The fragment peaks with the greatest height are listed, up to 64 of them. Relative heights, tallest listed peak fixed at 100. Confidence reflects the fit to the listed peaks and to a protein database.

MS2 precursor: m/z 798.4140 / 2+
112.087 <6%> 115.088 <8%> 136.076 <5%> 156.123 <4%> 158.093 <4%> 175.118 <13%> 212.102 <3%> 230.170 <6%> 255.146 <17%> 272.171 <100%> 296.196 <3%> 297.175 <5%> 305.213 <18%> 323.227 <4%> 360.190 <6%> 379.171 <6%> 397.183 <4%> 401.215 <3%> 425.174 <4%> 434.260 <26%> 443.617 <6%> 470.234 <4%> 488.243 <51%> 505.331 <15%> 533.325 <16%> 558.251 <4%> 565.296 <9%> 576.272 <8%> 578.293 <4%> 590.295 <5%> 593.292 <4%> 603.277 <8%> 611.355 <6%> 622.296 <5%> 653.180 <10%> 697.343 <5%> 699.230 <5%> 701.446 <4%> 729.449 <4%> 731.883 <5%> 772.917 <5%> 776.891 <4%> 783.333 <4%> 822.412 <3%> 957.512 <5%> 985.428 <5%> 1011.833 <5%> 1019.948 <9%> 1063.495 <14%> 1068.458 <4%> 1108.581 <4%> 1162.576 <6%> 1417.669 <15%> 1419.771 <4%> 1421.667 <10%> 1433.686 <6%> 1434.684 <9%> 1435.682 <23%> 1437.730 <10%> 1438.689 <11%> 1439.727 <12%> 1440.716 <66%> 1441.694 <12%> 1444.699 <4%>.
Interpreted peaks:
| m/z | ion |
|---|---|
| 175.118 | y1 +R |
| 272.171 | y2 +P |
| 401.215 | y3 +E |
| 488.243 | y4 +S |
| 603.277 | y5 +D |
| 1063.495 | y9 |
| 1162.576 | y10 +V |
| 434.260 | b1 +(tmtpro)-E |
| 533.325 | b2 +V |
| 729.449 | b4 +PV |
| 1108.581 | b7 +YTD |
| 158.093 | y1-17 |
| 255.146 | y2-17 |
| 470.234 | y4-18 |
| 505.331 | a2 |
| 701.446 | a4 |
| 296.196 | internal VPV |
| 360.190 | internal PVY |
| 112.087 | immonium R-17 |
| 136.076 | immonium Y |
| 305.213 | whole tag |
Ranking:
  (tmtpro)-EVPVYTDSEPR - secure, 99%
PTMs: a TMTpro tag on the N-terminus; Theoretical neutral mass: 1594.8163 Da; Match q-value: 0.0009; From protein: Constitutive coactivator of peroxisome proliferator-activated receptor gamma (FAM120B, Q96EK7); Position in protein: 364-374; Precursor neutral mass: 1594.813 Da

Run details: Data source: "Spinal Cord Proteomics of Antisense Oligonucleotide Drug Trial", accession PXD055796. Biological source: Homo sapiens. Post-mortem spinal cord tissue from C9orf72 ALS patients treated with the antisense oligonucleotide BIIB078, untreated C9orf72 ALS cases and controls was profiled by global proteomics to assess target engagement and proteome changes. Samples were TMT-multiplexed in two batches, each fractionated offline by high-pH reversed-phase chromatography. Sample conditions: run type: fraction series; material: spinal cord tissue; extract: high-pH reversed-phase peptide fraction; fraction: 43. Enzyme used for proteolysis: trypsin. The peptide ions were fragmented by HCD; the mass spectrometer was Orbitrap Astral.